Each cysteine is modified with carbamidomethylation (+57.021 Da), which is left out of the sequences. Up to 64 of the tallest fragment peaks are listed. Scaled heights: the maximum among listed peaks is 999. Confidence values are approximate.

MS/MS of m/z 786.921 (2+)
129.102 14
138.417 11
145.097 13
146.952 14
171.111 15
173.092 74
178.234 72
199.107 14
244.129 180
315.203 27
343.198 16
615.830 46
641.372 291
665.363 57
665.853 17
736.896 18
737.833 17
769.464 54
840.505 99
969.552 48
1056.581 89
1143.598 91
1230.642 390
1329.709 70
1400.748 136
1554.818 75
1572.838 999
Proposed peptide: TAAVSSSEAKPSGRPK
ID confidence: very strong, 99%
Modified residues: none; Molecular formula: C65H113N21O24; Monoisotopic mass: 1571.8267 Da; Matched intensity: 89%; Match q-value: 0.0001; From protein: protein-serine/threonine phosphatase (LOC113505975, A0A7E5WWV2); Location: 347-362; Taxon: Trichoplusia ni; Measured neutral mass: 1571.827 Da
Peak annotations: y6 at 641.372; y7 at 769.464; y8 at 840.505; y9 at 969.552; y10 at 1056.581; y12 at 1230.642; y12^2+ at 615.830; y13 at 1329.709; y13^2+ at 665.363; y14 at 1400.748; b2 at 173.092; b3 at 244.129; b4 at 343.198; y1-H2O at 129.102; a2 at 145.097; a4 at 315.203; precursor at 1572.838; internal AV at 171.111

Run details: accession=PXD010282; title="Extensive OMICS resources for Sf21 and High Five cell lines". Organisms in this study: Spodoptera frugiperda and Trichoplusia ni. Digested with trypsin. These are deconvoluted peaks, so an ion of higher charge, the precursor included, can appear at its 1+ m/z.